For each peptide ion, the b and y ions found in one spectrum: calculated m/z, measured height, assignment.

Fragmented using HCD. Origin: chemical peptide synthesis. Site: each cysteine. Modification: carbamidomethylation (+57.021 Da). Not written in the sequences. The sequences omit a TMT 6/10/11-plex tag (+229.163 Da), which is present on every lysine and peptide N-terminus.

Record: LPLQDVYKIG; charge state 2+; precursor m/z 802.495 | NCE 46
mz: 343.254 RelativeIntensity: 1000 id: b1
mz: 440.307 RelativeIntensity: 160 id: b2
mz: 546.381 RelativeIntensity: 310 id: y3
mz: 553.391 RelativeIntensity: 110 id: b3
mz: 681.450 RelativeIntensity: 60 id: b4
mz: 708.437 RelativeIntensity: 30 id: b8(2+)
mz: 709.445 RelativeIntensity: 280 id: y4
mz: 796.477 RelativeIntensity: 380 id: b5
mz: 808.513 RelativeIntensity: 150 id: y5
mz: 895.545 RelativeIntensity: 60 id: b6
mz: 923.540 RelativeIntensity: 90 id: y6
mz: 1051.599 RelativeIntensity: 40 id: y7
mz: 1058.608 RelativeIntensity: 30 id: b7
mz: 1164.683 RelativeIntensity: 20 id: y8
mz: 1261.735 RelativeIntensity: 60 id: y9

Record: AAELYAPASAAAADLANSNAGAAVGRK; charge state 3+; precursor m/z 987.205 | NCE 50
mz: 301.207 RelativeIntensity: 280 id: b1
mz: 372.244 RelativeIntensity: 280 id: b2
mz: 376.276 RelativeIntensity: 140 id: y1
mz: 501.287 RelativeIntensity: 1000 id: b3
mz: 589.398 RelativeIntensity: 20 id: y3
mz: 614.371 RelativeIntensity: 770 id: b4
mz: 688.467 RelativeIntensity: 10 id: y4
mz: 777.434 RelativeIntensity: 520 id: b5
mz: 848.472 RelativeIntensity: 490 id: b6
mz: 887.562 RelativeIntensity: 20 id: y7
mz: 958.600 RelativeIntensity: 20 id: y8
mz: 1016.561 RelativeIntensity: 10 id: b8
mz: 1072.642 RelativeIntensity: 20 id: y9
mz: 1159.674 RelativeIntensity: 20 id: y10
mz: 1273.717 RelativeIntensity: 20 id: y11
mz: 1344.755 RelativeIntensity: 20 id: y12
mz: 1457.839 RelativeIntensity: 20 id: y13

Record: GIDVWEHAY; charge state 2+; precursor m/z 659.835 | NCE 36
mz: 182.081 RelativeIntensity: 30 id: y1
mz: 253.118 RelativeIntensity: 20 id: y2
mz: 287.192 RelativeIntensity: 30 id: b1
mz: 390.177 RelativeIntensity: 140 id: y3
mz: 400.276 RelativeIntensity: 50 id: b2
mz: 515.303 RelativeIntensity: 590 id: b3
mz: 519.220 RelativeIntensity: 20 id: y4
mz: 533.780 RelativeIntensity: 280 id: b7(2+)
mz: 569.298 RelativeIntensity: 40 id: b8(2+)
mz: 614.371 RelativeIntensity: 590 id: b4
mz: 800.450 RelativeIntensity: 470 id: b5
mz: 929.493 RelativeIntensity: 1000 id: b6